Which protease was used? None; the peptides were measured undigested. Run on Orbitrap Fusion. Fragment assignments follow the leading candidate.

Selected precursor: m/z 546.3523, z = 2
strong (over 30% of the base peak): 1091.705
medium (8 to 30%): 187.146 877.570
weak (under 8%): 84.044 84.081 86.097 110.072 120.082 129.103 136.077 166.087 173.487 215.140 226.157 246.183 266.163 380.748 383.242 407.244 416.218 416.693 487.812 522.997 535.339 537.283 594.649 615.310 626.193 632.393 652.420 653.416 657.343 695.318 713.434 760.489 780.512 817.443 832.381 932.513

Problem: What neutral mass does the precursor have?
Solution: It is 1090.690 Da, since (m/z − 1.00728) × 2 gives that value.

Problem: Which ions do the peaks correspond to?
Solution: 246.18 y_2+ +KV | 383.24 y_3+ +H | 652.42 y_6+ +LGV | 780.51 y_7+ +K | 877.57 y_8+ +P | 215.14 b_2+ +TL | 487.81 b_9++ | 187.15 a_2+ | 1091.71 parent+ | 407.24 LGVH internal | 632.39 PKLGVH internal | 84.08 immonium K-NH3 | 86.10 immonium L/I | 110.07 immonium H

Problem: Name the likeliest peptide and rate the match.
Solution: TLPKLGVHKV
How sure: high